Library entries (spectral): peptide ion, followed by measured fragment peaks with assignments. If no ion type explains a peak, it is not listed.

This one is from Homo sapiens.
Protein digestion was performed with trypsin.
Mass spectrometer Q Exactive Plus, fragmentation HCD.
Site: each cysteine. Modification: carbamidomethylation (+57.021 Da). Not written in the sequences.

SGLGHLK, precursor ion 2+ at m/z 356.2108
84.0814; 0.15 = immonium K-NH3
86.0970; 1.00 = immonium L/I
110.0715; 0.22 = immonium H
129.1022; 0.14 = y1-H2O
130.0862; 0.07 = y1-NH3
147.1125; 0.10 = y1
260.1964; 0.06 = y2
397.2549; 0.05 = y3
452.2244; 0.06 = b5
How sure: 0.85

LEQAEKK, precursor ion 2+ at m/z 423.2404
84.0450; 0.06 = immonium E-H2O
84.0814; 0.22 = immonium K-NH3
86.0970; 1.00 = immonium L/I
101.0714; 0.13 = immonium Q
101.1078; 0.02 = immonium K
102.0553; 0.08 = immonium E
129.1023; 0.45 = y1-H2O
130.0863; 0.10 = y1-NH3
147.1127; 0.18 = y1
200.1029; 0.03 = int(QA)
201.0868; 0.02 = int(AE)
215.1389; 0.57 = a2
240.0975; 0.03 = int(EQ-H2O)
240.1339; 0.08 = int(EK-H2O)
243.1337; 0.27 = b2
257.1969; 0.03 = y2-H2O
258.1083; 0.02 = int(EQ)
258.1445; 0.03 = int(EK)
258.1807; 0.01 = y2-NH3
275.2075; 0.19 = y2
293.1710; 0.05 = y5-H2O 2+
293.6624; 0.06 = y5-NH3 2+
302.1759; 0.03 = y5 2+
311.1347; 0.05 = int(EQA-H2O)
329.1451; 0.05 = int(EQA)
357.6923; 0.13 = y6-H2O 2+
366.6988; 0.04 = y6 2+
371.1918; 0.04 = b3
386.2388; 0.03 = y3-H2O
404.2480; 0.04 = y3
414.7239; 0.01 = p-NH3 2+
442.2294; 0.01 = b4
457.2398; 0.02 = int(QAEK)
458.1871; 0.02 = int(EQAE)
475.2869; 0.15 = y4
585.3359; 0.10 = y5-H2O
586.3185; 0.16 = y5-NH3
603.3454; 0.30 = y5
714.3780; 0.07 = y6-H2O
732.3882; 0.28 = y6
How sure: 0.99